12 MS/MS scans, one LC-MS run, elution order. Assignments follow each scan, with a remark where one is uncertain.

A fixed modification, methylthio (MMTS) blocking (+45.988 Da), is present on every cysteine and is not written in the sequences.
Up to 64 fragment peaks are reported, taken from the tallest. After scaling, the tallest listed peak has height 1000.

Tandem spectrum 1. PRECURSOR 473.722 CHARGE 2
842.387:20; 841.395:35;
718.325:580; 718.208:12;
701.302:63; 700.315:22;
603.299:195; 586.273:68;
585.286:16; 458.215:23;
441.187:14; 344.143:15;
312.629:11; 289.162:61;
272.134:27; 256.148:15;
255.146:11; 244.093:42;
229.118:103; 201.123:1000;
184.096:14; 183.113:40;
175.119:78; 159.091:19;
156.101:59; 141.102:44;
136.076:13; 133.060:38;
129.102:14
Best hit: DIDQWNR (60%); alternatively something unlisted (40%)
Fragment ions: 159.091 (immonium W), 175.119 (y1), 201.123 (a2), 229.118 (b2), 244.093 (internal DQ), 272.134 (y2-NH3), 289.162 (y2), 344.143 (b3), 458.215 (y3-NH3), 585.286 (y4-H2O), 586.273 (y4-NH3), 603.299 (y4), 700.315 (y5-H2O), 701.302 (y5-NH3), 718.325 (y5)

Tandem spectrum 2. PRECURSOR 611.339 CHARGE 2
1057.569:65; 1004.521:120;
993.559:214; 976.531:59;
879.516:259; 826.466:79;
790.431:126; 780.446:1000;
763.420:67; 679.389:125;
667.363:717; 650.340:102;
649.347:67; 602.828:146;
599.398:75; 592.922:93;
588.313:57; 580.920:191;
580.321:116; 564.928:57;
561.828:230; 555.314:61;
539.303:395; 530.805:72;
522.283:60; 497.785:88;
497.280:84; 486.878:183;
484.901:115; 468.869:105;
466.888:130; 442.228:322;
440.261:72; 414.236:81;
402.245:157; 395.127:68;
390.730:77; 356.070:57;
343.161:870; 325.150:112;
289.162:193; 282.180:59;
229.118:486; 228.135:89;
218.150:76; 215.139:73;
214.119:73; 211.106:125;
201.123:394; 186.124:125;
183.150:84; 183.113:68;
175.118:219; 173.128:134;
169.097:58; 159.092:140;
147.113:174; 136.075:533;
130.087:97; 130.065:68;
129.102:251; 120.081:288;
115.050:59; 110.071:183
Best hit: unassigned

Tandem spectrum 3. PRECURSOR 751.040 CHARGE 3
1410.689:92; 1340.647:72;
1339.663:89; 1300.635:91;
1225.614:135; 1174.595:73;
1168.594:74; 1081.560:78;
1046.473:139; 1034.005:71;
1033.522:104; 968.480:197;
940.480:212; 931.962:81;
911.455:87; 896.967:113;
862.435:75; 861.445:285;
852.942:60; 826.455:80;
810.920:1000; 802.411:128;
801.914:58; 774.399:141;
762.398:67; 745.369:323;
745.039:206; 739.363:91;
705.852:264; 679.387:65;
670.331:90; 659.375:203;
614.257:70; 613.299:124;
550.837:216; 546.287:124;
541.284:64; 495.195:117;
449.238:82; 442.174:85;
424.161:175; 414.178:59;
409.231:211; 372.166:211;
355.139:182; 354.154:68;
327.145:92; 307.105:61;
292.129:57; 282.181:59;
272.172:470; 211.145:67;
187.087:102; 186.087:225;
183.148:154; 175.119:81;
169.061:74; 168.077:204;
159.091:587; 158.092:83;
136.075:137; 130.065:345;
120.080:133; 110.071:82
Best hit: none found

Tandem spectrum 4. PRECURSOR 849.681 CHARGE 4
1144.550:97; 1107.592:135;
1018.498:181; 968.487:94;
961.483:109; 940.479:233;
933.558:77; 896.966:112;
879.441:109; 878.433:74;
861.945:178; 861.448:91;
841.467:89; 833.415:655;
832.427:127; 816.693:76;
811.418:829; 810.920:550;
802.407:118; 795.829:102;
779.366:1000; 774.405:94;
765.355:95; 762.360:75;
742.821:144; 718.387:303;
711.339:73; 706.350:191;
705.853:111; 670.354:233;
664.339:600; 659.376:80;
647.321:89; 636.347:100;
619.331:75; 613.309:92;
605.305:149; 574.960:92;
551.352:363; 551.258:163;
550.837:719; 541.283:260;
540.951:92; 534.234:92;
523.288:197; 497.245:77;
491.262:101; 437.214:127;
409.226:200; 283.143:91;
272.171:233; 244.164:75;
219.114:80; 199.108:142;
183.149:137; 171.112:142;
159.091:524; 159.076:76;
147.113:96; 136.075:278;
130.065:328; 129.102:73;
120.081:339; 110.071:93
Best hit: no peptide assigned

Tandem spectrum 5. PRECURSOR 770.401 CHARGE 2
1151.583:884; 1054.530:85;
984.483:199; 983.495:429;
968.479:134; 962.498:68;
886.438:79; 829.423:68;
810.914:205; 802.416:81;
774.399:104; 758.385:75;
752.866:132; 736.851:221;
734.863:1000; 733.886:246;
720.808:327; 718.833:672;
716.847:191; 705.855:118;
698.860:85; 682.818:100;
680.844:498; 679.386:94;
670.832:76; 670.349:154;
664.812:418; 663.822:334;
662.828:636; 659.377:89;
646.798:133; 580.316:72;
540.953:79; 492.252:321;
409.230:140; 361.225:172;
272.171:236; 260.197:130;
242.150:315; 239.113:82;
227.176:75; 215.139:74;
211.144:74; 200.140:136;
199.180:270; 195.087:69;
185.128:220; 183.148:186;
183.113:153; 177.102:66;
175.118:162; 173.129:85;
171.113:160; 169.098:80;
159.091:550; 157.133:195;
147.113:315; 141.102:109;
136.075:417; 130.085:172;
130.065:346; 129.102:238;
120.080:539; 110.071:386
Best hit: unidentified

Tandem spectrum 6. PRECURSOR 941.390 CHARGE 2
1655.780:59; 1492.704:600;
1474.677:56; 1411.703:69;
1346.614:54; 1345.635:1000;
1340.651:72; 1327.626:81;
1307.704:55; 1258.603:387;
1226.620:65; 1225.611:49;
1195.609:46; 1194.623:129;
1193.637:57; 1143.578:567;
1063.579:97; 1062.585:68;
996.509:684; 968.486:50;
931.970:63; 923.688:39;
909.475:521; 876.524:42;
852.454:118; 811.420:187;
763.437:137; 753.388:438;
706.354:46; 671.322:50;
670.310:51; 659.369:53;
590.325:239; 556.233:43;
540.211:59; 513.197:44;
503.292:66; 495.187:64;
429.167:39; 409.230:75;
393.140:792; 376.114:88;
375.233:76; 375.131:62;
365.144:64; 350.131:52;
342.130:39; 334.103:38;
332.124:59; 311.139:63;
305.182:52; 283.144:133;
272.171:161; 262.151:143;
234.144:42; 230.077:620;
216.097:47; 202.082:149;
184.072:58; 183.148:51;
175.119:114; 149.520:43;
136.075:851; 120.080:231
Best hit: unassigned

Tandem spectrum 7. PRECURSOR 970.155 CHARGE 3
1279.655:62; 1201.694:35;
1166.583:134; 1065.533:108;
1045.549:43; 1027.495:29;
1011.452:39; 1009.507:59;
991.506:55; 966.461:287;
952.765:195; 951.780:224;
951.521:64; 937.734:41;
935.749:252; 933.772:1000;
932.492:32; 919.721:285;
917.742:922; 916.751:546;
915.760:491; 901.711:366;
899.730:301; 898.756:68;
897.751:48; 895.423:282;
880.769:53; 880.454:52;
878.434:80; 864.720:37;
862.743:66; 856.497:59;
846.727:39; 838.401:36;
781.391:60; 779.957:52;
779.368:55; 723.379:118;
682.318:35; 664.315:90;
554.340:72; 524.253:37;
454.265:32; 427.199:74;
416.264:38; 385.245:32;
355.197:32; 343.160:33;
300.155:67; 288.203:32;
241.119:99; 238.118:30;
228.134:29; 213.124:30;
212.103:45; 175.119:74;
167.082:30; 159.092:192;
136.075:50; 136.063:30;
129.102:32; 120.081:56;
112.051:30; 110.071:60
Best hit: no peptide assigned

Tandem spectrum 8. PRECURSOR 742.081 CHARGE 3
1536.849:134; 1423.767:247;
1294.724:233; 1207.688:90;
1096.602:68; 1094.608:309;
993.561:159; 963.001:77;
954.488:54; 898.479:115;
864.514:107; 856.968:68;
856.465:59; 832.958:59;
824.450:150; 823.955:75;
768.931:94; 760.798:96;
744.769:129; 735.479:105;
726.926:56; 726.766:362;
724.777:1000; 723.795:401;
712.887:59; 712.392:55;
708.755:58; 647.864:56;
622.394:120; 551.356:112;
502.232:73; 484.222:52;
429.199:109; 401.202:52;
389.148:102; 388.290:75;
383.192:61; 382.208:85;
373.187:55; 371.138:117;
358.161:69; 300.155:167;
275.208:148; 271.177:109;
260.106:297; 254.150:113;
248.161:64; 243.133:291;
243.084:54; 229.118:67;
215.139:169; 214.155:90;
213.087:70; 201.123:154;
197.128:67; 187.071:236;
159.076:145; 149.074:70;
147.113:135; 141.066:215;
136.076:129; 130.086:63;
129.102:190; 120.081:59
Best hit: no confident match
Part of the spectrum fits: ADLEMQIESLTEELAYLKK/3 at m/z 742.05, with 147.113 (y1), 187.071 (b2), 275.208 (y2), 300.155 (b3), 388.290 (y3), 429.199 (b4), 551.356 (y4), 622.394 (y5), 735.479 (y6), 864.514 (y7), 993.561 (y8), 1094.608 (y9), 1207.688 (y10), 1294.724 (y11), 1423.767 (y12), 1536.849 (y13)

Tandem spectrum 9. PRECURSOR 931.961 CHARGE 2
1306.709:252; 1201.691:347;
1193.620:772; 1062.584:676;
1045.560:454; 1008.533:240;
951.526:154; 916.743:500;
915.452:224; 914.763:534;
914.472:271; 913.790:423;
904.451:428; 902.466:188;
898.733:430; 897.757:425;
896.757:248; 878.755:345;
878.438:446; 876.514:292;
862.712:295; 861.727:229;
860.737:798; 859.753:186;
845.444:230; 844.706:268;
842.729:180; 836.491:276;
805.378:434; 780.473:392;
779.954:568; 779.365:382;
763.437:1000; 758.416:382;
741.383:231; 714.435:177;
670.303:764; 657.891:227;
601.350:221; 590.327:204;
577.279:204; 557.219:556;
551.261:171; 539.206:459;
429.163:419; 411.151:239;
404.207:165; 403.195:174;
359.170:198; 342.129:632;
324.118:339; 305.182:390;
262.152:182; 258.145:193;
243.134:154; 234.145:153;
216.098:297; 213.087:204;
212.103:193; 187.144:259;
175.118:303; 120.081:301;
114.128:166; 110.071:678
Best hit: [Gln->pyro-Glu]-QTESQIMGELPFTIASK (99%)
Elemental formula: C82H131N19O28S; Explained intensity: 36%; Bonds covered: 10 of 16
Fragment ions: 120.081 (immonium F), 213.087 (b2), 234.145 (y2), 305.182 (y3), 324.118 (b3-H2O), 342.129 (b3), 411.151 (b4-H2O), 429.163 (b4), 539.206 (b5-H2O), 557.219 (b5), 670.303 (b6), 763.437 (y7), 876.514 (y8), 1045.560 (y10-NH3), 1062.584 (y10), 1193.620 (y11), 1306.709 (y12)

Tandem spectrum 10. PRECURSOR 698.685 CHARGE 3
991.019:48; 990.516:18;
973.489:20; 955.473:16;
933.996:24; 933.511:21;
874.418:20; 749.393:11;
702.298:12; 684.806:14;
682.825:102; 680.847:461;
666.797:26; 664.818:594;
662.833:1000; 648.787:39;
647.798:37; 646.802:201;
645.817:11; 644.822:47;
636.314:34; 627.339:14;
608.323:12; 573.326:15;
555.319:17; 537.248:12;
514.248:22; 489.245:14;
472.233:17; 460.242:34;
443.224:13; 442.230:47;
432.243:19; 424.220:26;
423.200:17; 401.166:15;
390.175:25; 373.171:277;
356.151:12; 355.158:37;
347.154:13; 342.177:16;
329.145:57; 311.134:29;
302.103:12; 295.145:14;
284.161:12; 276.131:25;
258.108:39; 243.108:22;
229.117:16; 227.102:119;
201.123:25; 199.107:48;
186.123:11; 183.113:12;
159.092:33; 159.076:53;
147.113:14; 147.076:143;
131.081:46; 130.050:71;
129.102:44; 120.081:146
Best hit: no confident match

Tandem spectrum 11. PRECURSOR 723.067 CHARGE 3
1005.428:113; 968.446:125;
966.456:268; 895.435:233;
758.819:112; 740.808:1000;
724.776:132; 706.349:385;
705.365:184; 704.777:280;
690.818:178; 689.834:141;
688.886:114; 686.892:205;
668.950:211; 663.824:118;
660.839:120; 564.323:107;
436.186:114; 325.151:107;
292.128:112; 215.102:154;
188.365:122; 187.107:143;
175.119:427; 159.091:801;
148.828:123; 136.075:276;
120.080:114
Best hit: unassigned

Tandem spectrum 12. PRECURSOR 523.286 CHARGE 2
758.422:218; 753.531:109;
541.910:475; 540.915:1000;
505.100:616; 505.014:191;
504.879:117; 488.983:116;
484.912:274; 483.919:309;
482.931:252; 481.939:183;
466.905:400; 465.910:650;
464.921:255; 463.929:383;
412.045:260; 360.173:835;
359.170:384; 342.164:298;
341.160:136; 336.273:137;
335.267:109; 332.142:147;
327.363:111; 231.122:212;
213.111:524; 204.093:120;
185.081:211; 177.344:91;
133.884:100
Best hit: unknown

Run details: The sample is from Homo sapiens. Experimental condition: material: purified full-length ORF2p protein; treatment: BS3 cross-linker. Digest: trypsin. Setup: Orbitrap Exploris 480, HCD.